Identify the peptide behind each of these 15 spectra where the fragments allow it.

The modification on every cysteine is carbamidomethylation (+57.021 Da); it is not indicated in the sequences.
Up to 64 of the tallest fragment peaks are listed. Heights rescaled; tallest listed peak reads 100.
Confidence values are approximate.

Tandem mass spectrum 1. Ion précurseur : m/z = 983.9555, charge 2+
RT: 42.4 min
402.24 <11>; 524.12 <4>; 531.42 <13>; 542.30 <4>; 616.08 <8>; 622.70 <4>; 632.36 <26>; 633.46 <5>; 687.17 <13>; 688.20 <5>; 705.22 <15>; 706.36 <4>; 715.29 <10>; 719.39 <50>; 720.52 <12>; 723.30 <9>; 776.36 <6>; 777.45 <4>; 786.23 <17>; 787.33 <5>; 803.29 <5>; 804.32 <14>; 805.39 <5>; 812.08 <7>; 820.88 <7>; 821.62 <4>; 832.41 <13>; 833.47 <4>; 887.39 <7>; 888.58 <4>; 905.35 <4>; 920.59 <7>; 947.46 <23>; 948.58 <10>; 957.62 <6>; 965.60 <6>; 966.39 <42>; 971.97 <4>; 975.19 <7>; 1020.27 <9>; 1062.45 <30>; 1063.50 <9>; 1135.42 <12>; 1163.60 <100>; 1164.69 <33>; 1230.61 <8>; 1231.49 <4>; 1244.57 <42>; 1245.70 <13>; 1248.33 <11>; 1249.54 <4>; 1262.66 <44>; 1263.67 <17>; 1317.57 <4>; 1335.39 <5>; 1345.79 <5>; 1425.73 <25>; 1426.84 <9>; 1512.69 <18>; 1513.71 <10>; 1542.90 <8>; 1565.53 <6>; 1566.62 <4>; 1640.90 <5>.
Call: YYGASYVTDDLSTENLR 99%
Formula: C86H127N21O32
Mass error: +0.4 ppm
Neutral mass: 1965.896 Da
Marked peaks: 1163.60 y10 | 719.39 y6 | 1262.66 y11 | 1244.57 y11-H2O | 1164.69 y10 isotope | 1062.45 y9 | 632.36 y5 | 1425.73 y12 | 947.46 y8 | 1512.69 y13 | 786.23 b7-H2O | 1263.67 y11 isotope | 705.22 b6 | 804.32 b7 | 832.41 y7 | 531.42 y4 | 687.17 b6-H2O | 1245.70 y11-H2O isotope | 720.52 y6 isotope | 1135.42 b10 | 402.24 y3 | 1513.71 y13 isotope | 948.58 y8 isotope | 1426.84 y12 isotope | 1063.50 y9 isotope | 1020.27 b9 | 1230.61 b11-H2O | 887.39 b8-H2O | 820.88 y15^2+ | 776.36 a7 | 1565.53 b14 | 633.46 y5 isotope | 805.39 b7 isotope | 1640.90 y15 | 524.12 b5-H2O | 706.36 b6 isotope | 1317.57 b12-H2O | 1231.49 b11-H2O isotope | 542.30 b5 | 905.35 b8 | 888.58 b8-H2O isotope | 833.47 y7 isotope

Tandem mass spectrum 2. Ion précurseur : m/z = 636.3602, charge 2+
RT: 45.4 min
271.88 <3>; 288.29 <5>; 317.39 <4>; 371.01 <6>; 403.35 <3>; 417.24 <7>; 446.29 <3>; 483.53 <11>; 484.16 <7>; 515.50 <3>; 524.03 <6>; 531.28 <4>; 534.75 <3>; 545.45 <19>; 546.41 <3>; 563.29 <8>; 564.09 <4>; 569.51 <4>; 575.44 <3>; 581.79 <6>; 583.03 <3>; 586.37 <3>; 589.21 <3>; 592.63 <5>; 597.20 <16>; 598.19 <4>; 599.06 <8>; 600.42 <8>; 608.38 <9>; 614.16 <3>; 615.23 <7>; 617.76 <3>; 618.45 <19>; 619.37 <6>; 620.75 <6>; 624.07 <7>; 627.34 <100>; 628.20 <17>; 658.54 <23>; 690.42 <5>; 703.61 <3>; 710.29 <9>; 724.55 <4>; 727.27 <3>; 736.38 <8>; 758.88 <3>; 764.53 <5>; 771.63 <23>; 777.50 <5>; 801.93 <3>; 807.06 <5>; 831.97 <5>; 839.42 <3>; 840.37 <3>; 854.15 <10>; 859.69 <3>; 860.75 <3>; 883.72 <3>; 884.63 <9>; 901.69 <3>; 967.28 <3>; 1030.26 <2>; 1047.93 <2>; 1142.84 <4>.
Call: QCVILLQELR 99%
Formula: C55H98N16O16S
Mass error: -0.7 ppm
Neutral mass: 1270.706 Da
Marked peaks: 627.34 precursor-H2O^2+ | 658.54 y5 | 771.63 y6 | 545.45 y4 | 483.53 y8-H2O^2+ or b4-H2O | 884.63 y7 | 288.29 y2 | 546.41 y4 isotope

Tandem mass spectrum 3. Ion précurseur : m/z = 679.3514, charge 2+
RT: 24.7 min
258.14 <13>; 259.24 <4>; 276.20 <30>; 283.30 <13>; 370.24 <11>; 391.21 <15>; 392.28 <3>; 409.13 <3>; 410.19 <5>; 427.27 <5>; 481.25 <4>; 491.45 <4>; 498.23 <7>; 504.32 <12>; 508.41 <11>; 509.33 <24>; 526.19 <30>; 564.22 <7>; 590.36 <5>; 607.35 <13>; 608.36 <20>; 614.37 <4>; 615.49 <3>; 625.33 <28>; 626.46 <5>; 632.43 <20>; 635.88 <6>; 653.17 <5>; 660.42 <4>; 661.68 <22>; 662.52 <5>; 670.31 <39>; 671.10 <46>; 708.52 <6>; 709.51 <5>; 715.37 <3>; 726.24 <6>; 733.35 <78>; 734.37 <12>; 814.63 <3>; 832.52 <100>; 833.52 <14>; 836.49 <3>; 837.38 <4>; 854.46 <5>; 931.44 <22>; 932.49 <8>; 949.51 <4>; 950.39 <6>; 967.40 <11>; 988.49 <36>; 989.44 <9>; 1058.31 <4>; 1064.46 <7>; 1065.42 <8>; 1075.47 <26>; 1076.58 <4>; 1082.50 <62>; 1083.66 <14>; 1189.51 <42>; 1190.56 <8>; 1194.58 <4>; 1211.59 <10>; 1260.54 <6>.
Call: PANSGVVTQLDEK 90%
Formula: C57H96N16O22
Mass error: -0.2 ppm
Neutral mass: 1356.688 Da
Marked peaks: 832.52 y7 | 733.35 y6 | 1082.50 b11 | 1189.51 y11 | 670.31 precursor-H2O^2+ | 988.49 y9 | 276.20 y2 | 526.19 b6 | 625.33 b7 | 1075.47 y10 | 509.33 b6-NH3 | 931.44 y8 | 632.43 y5 | 608.36 b7-NH3 | 391.21 y3 | 1083.66 b11 isotope | 833.52 y7 isotope | 283.30 b3 | 607.35 b7-H2O | 258.14 y2-H2O | 504.32 y4 | 734.37 y6 isotope | 967.40 b10 | 508.41 b6-H2O | 370.24 b4 | 1211.59 b12 | 989.44 y9 isotope | 1065.42 b11-NH3 | 932.49 y8 isotope | 1190.56 y11 isotope | 498.23 a6 | 1064.46 b11-H2O | 950.39 b10-NH3 | 1260.54 y12 | 708.52 b8-H2O | 726.24 b8 | 854.46 b9 | 427.27 b5 | 626.46 b7 isotope | 410.19 b5-NH3 | 1076.58 y10 isotope | 1194.58 b12-NH3 | 837.38 b9-NH3 | 949.51 b10-H2O | 614.37 y5-H2O | 715.37 y6-H2O | 409.13 b5-H2O | 392.28 y3 isotope | 836.49 b9-H2O

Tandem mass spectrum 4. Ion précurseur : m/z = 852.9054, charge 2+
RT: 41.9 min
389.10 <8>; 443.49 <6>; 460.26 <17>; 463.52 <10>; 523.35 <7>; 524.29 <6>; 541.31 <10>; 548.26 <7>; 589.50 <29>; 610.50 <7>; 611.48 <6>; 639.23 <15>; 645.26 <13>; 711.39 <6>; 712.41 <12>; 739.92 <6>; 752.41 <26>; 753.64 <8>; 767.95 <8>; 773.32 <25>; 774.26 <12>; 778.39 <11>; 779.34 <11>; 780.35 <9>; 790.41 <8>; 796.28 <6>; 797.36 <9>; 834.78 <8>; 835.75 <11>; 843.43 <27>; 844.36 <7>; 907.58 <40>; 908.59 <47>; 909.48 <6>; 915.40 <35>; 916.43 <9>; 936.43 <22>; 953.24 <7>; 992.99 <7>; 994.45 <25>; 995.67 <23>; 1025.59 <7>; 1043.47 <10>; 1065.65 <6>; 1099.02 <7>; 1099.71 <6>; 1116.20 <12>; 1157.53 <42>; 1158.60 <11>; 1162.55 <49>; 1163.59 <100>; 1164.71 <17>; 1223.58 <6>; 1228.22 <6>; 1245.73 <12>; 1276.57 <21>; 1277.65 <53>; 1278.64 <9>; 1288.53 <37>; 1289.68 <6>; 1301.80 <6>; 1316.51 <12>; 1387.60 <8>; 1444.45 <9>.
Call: LGFVMNQYYEAQNK 99%
Formula: C77H113N19O23S
Mass error: -0.9 ppm
Neutral mass: 1703.796 Da
Marked peaks: 1157.53 y9 | 1288.53 y10 | 915.40 y7 | 589.50 y5 | 752.41 y6 | 773.32 b7-NH3 | 936.43 b8-NH3 | 460.26 y4 | 645.26 b6-NH3 or y10^2+ | 774.26 b7-NH3 isotope | 1316.51 b11 | 1158.60 y9 isotope | 1043.47 y8 | 916.43 y7 isotope | 790.41 b7 | 767.95 y12^2+ | 1387.60 y11 | 389.10 y3 | 1025.59 y8-H2O | 548.26 b5 | 1289.68 y10 isotope | 796.28 y13^2+

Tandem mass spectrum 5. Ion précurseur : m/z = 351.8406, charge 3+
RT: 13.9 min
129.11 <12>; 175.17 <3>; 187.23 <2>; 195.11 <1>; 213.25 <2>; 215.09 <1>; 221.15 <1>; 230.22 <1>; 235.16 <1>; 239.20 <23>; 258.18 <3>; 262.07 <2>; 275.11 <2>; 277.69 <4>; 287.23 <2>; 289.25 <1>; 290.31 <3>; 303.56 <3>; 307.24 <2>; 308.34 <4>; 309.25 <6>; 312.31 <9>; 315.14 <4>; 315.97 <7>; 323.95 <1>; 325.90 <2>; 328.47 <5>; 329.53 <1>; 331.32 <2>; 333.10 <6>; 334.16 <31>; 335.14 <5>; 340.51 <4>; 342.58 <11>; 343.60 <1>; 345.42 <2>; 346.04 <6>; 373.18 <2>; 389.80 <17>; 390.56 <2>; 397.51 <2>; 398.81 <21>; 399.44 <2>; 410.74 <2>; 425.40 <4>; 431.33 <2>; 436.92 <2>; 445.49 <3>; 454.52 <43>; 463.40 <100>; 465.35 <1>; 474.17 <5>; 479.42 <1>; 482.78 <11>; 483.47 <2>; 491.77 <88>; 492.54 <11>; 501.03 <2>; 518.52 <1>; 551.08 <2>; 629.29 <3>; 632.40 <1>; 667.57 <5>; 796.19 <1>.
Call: AGEENQIHR 99%
Formula: C42H68N16O16
Mass error: +0.0 ppm
Protein match: NADP-dependent oxidoreductase domain-containing protein (BN1708_009653, A0A0G4KJC6)
Neutral mass: 1052.500 Da
Marked peaks: 463.40 y7^2+ | 491.77 y8^2+ | 454.52 y7-H2O^2+ | 334.16 y5^2+ | 398.81 y6^2+ | 389.80 y6-H2O^2+ | 129.11 b2 | 482.78 y8-H2O^2+ | 312.31 y2 | 667.57 y5 | 425.40 y3 | 629.29 b6 | 258.18 b3 | 175.17 y1

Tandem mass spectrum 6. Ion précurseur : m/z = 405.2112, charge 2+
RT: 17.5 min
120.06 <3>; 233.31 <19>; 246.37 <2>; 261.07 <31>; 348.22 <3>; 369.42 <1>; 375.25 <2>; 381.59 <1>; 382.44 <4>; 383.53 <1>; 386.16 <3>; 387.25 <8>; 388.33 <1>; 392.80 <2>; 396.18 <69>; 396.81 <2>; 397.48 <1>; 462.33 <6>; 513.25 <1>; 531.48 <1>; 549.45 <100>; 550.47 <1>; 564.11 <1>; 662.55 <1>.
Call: FLSSEAR 99%
Formula: C35H56N10O12
Mass error: -0.1 ppm
Neutral mass: 808.408 Da
Marked peaks: 549.45 y5 | 396.18 precursor-H2O^2+ | 261.07 b2 | 233.31 a2 | 462.33 y4 | 348.22 b3 | 246.37 y2 | 375.25 y3 | 550.47 y5 isotope

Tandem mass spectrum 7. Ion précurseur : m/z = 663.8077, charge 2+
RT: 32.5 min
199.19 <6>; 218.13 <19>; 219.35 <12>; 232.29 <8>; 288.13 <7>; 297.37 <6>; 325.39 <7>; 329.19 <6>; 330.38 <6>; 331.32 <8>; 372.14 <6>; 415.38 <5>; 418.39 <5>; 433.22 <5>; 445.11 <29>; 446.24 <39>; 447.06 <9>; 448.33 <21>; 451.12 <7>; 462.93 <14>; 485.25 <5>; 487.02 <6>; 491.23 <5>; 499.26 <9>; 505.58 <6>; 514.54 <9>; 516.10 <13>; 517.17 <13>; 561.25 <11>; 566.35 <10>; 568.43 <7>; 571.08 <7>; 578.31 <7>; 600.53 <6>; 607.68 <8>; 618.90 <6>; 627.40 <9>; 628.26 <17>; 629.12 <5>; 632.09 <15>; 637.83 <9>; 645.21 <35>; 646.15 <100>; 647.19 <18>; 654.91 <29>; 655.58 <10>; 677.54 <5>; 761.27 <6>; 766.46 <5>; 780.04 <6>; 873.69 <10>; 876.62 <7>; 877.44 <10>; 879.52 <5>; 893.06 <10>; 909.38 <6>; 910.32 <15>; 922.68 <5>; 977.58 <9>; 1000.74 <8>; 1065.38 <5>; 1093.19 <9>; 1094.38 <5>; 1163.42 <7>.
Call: M(ox)DSTDSIIDVSK 90%
Formula: C53H91N13O24S
Mass error: -0.9 ppm
Neutral mass: 1325.601 Da
Marked peaks: 654.91 precursor-H2O^2+ | 448.33 y4 | 561.25 y5 | 566.35 b5 | 977.58 y9 | 451.12 b4 | 876.62 y8 | 766.46 b7 | 433.22 b4-H2O | 879.52 b8

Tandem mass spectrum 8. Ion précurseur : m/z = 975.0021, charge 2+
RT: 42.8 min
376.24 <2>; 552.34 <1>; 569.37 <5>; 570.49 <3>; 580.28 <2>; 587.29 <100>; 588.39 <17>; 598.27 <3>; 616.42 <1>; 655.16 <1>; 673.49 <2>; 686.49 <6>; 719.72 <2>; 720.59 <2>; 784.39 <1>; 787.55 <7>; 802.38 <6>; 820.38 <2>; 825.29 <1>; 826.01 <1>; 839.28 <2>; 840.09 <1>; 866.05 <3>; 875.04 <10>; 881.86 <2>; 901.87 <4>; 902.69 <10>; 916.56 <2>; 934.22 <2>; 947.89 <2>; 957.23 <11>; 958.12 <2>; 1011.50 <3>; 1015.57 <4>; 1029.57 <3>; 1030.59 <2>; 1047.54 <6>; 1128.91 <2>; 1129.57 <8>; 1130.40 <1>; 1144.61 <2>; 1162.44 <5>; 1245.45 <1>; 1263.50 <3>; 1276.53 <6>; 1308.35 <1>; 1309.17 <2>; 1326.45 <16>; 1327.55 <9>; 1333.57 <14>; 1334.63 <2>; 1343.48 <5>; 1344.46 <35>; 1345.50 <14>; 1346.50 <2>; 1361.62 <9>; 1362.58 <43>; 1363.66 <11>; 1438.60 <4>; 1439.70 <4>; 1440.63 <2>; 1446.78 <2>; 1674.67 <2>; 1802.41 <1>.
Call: TVAGSSLGFNIDTVPNTGAK 99%
Formula: C84H137N23O30
Mass error: -0.3 ppm
Neutral mass: 1947.990 Da
Marked peaks: 587.29 y6 | 1362.58 b14 | 1344.46 b14-H2O | 1333.57 y13 | 1345.50 b14-H2O isotope | 1363.66 b14 isotope | 902.69 y9 | 875.04 y18^2+ | 1129.57 y11 | 787.55 y8 | 1047.54 b11 | 802.38 b9-H2O | 686.49 y7 | 1276.53 y12 | 569.37 y6-H2O | 1162.44 b12 | 1015.57 y10 | 1263.50 b13 | 866.05 y18-H2O^2+ | 598.27 b7-H2O | 1029.57 b11-H2O | 820.38 b9 | 1446.78 y14 | 934.22 b10 | 1144.61 b12-H2O | 376.24 y4 | 839.28 y17^2+ | 916.56 b10-H2O | 1334.63 y13 isotope | 1130.40 y11 isotope

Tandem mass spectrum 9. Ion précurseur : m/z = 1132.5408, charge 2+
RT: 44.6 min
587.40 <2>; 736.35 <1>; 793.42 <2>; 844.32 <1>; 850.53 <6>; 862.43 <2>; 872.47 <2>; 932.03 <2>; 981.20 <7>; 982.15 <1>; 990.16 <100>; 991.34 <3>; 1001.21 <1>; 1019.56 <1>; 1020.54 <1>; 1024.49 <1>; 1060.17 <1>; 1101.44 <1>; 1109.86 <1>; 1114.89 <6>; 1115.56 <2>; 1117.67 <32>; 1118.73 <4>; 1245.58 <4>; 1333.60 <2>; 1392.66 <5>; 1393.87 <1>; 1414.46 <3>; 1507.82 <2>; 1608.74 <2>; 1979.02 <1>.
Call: VWPGSETDFQPGLGGGGGAGYVR 90%
Formula: C101H146N28O32
Mass error: +0.6 ppm
Neutral mass: 2263.067 Da
Marked peaks: 990.16 y21^2+ | 1117.67 y13 | 981.20 y21-H2O^2+ | 850.53 y10 | 1392.66 y15 | 1118.73 y13 isotope | 1245.58 y14 | 1414.46 b13 | 793.42 y9 | 736.35 y8

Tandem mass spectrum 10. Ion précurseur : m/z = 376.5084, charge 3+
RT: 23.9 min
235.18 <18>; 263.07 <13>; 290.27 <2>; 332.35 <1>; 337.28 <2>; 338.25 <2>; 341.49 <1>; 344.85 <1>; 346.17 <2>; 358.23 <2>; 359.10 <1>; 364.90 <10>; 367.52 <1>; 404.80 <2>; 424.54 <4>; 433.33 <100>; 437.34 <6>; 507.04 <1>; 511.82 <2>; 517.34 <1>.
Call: DFGNKEFDR 99%
Formula: C49H70N14O17
Mass error: -0.9 ppm
Neutral mass: 1126.503 Da
Marked peaks: 433.33 y7^2+ | 235.18 a2 | 263.07 b2 | 437.34 y3 | 424.54 y7-H2O^2+ | 337.28 b6-H2O^2+ | 346.17 b6^2+ | 404.80 y6^2+

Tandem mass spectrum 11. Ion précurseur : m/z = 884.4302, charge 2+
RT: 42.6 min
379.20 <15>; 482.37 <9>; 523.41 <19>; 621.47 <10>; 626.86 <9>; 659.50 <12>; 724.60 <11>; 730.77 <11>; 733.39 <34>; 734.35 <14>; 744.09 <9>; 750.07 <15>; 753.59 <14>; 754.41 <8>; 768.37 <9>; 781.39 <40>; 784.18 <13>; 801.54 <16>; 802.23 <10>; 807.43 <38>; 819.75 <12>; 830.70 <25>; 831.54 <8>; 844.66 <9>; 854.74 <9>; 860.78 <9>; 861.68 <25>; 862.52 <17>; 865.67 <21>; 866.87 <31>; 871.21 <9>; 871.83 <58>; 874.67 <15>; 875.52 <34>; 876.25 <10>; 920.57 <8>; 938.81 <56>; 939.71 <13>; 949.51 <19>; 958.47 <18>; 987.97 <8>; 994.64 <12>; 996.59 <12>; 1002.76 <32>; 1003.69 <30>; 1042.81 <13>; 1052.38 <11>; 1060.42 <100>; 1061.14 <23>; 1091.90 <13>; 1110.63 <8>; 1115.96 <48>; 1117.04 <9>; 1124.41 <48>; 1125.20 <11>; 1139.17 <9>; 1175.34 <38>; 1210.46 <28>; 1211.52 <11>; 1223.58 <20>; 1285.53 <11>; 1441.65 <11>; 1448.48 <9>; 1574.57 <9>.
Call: QVVSMLNQDMVGYAGR 90%
Formula: C74H122N22O24S2
Mass error: +0.8 ppm
Neutral mass: 1766.846 Da
Marked peaks: 875.52 precursor-H2O^2+ | 1223.58 y11 | 523.41 y5 | 753.59 y7 | 996.59 y9 | 1441.65 y13 | 1285.53 b12-NH3 | 1110.63 y10

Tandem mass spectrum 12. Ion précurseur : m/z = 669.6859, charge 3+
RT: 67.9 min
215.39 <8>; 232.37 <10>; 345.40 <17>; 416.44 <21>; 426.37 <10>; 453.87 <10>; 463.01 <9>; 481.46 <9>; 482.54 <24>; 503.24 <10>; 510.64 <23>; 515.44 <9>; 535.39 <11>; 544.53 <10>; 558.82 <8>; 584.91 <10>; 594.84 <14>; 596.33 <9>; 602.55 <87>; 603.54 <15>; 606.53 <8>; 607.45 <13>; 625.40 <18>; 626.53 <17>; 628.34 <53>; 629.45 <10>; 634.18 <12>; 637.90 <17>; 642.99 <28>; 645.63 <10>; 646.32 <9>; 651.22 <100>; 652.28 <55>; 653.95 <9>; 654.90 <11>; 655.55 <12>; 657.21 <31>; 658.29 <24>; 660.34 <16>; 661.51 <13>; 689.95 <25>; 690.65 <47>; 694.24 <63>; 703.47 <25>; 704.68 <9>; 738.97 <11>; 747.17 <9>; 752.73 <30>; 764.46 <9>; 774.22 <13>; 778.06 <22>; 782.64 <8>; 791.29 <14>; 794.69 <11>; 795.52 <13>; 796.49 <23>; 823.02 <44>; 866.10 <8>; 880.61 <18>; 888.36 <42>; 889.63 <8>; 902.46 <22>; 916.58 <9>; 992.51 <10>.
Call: SDIQAIYEGIDTVVSALGR 75% / SDIQALYEGIDTVVSALGR 25%
Neutral mass: 2006.036 Da
Marked peaks for the first candidate: 602.55 y6 | 628.34 b6 | 690.65 y13^2+ | 823.02 b16-H2O^2+ | 888.36 b17^2+ | 752.73 b14^2+ | 703.47 b13^2+ | 796.49 b15^2+ | 416.44 y4 | 345.40 y3 | 629.45 b6 isotope | 232.37 y2 | 544.53 y11^2+ | 426.37 b4-H2O | 503.24 y5 | 653.95 b12^2+ | 747.17 y14^2+ | 515.44 b5 | 782.64 y15^2+ | 215.39 y2-NH3

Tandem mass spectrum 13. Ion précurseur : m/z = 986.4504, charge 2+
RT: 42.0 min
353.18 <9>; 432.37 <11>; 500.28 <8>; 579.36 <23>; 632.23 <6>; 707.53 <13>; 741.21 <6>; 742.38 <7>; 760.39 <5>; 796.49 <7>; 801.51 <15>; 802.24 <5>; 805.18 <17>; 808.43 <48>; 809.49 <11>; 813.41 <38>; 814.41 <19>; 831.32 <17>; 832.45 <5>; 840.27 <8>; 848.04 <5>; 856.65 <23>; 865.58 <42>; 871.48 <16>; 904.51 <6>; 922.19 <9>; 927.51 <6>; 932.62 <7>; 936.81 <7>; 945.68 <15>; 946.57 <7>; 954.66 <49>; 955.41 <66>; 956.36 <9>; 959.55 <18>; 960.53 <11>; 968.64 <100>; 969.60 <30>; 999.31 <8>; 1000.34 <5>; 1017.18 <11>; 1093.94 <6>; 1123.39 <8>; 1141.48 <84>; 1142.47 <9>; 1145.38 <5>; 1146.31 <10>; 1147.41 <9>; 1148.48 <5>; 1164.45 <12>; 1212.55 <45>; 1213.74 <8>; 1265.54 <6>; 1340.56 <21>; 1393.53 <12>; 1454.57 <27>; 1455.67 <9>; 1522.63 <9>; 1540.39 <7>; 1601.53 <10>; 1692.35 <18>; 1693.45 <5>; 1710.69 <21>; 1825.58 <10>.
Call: EIQFNQAWM(ox)TQM(ox)GIDK 99%
Formula: C85H130N22O28S2
Mass error: -0.2 ppm
Neutral mass: 1970.886 Da
Marked peaks: 1141.48 y9 | 955.41 y8 | 808.43 y7 | 1212.55 y10 | 865.58 y14^2+ | 813.41 b7-H2O | 1454.57 y12 | 579.36 y5 | 1710.69 b14 | 1340.56 y11 | 831.32 b7 | 801.51 y13^2+ | 1393.53 b11 | 1164.45 b9 | 432.37 y4 | 809.49 y7 isotope | 353.18 b3-H2O | 1142.47 y9 isotope | 1522.63 b12-H2O | 1455.67 y12 isotope | 922.19 y15^2+ | 956.36 y8 isotope | 1213.74 y10 isotope | 500.28 b4-H2O | 1123.39 y9-H2O | 742.38 b6-H2O | 632.23 b5 | 1265.54 b10 | 832.45 b7 isotope | 760.39 b6

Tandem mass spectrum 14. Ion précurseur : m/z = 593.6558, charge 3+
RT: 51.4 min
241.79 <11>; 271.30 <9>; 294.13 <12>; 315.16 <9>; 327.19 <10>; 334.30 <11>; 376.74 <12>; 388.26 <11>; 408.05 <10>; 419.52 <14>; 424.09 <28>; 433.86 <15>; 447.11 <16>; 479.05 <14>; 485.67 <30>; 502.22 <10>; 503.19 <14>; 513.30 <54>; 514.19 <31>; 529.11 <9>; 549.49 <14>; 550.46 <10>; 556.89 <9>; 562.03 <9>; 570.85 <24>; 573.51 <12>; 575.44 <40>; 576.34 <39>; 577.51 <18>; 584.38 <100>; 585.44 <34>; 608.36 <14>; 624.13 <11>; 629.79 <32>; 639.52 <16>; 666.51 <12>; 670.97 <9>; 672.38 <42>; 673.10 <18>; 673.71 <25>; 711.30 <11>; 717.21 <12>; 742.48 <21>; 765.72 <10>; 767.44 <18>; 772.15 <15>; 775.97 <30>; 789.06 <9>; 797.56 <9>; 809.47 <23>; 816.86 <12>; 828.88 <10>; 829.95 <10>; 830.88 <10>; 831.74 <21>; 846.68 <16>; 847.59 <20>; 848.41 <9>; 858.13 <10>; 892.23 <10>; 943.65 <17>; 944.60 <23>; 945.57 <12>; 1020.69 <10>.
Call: TTNAPLTSIAGLTIDYK 90%
Formula: C79H131N19O27
Mass error: -0.3 ppm
Neutral mass: 1777.946 Da
Marked peaks: 485.67 b10^2+ or b5 | 809.47 y7 | 639.52 y5 | 388.26 b4 | 789.06 y15^2+

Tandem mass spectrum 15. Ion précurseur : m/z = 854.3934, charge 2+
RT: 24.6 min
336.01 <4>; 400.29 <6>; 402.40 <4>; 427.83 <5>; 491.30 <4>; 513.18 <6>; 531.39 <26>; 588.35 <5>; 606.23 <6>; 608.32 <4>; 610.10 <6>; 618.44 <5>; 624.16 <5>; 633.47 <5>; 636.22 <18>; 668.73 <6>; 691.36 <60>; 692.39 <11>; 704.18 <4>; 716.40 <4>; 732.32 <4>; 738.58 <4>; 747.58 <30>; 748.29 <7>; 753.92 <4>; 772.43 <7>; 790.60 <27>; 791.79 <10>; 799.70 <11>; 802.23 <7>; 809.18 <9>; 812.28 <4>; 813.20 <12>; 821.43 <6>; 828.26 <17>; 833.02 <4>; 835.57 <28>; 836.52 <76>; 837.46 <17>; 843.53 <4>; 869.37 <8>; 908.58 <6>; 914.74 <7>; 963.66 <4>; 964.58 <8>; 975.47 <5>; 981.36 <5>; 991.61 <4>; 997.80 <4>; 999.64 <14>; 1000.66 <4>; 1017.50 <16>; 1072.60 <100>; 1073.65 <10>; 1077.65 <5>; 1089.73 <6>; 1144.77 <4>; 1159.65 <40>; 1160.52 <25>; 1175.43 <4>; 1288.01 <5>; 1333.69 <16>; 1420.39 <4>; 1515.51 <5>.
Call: LTCSSSPNAVCENIR 99%
Formula: C67H114N22O26S2
Mass error: +0.4 ppm
Neutral mass: 1706.772 Da
Marked peaks: 1072.60 y9 | 691.36 y5 | 1159.65 y10 | 747.58 y13^2+ | 790.60 y6 | 531.39 y4 | 636.22 b6 | 1333.69 y12 | 1017.50 b10 | 999.64 b10-H2O | 692.39 y5 isotope | 791.79 y6 isotope | 1073.65 y9 isotope | 772.43 y6-H2O | 975.47 y8 | 618.44 b6-H2O | 716.40 b7-NH3 | 402.40 y3 | 843.53 y7-H2O | 608.32 a6 | 1000.66 b10-H2O isotope

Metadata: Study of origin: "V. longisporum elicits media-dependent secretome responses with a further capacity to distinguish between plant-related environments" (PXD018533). The analysed material came from Verticillium longisporum. The study compares the secreted proteins (exoproteome) of the vascular plant pathogen Verticillium longisporum grown in different media, including non-plant media, pectin-rich simulated xylem medium and xylem sap extracted from Brassica napus. Pre-grown mycelium was shifted into each medium for four days, and supernatant proteins were analysed by gel-based label-free LC-MS/MS. Sample conditions: strain: Vl43; material: culture supernatant (exoproteome); medium: simulated xylem medium; time: 4 days in test medium after 4 days pre-culture. Proteins were digested with trypsin. Spectra were recorded on LTQ Orbitrap Velos using CID fragmentation. Low-resolution MS/MS; allow 0.5 m/z on fragment masses.